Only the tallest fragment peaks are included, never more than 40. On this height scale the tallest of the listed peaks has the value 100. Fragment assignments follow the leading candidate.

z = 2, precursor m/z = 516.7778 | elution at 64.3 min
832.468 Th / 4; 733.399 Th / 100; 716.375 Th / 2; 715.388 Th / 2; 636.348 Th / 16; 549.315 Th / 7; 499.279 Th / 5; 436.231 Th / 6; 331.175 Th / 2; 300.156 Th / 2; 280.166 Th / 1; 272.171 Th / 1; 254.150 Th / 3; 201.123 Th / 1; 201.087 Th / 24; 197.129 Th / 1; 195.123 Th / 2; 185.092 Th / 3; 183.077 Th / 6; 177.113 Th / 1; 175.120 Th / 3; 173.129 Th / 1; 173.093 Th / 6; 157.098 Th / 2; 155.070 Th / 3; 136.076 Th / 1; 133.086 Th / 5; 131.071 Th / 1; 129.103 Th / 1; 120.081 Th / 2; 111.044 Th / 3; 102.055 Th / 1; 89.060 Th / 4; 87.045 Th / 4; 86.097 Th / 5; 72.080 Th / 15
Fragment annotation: [(175.120, "y1"), (436.231, "y3"), (549.315, "y4"), (636.348, "y5"), (733.399, "y6"), (832.468, "y7"), (201.087, "b2"), (300.156, "b3"), (715.388, "y6-H2O"), (716.375, "y6-NH3"), (183.077, "b2-H2O"), (102.055, "a1"), (173.093, "a2"), (157.098, "PS-CO internal"), (173.129, "SI-CO internal"), (185.092, "PS internal"), (197.129, "VP internal"), (201.123, "SI internal"), (72.080, "immonium V"), (86.097, "immonium L/I"), (120.081, "immonium F")]
Possible sequences:
  EAVPSIFNR - 99%
Modifications: none | Formula: C46H73N13O14 | Error: +1.0 ppm | Taxon: Homo sapiens | Measured neutral mass: 1031.541 Da

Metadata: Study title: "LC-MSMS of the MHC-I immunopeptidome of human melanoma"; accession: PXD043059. The analysed material came from Homo sapiens. Sample details: extract: MHC class I immunoprecipitated peptides. Peptides analyzed as is, no protease digest. The mass spectrometer used for acquisition was orbitrap.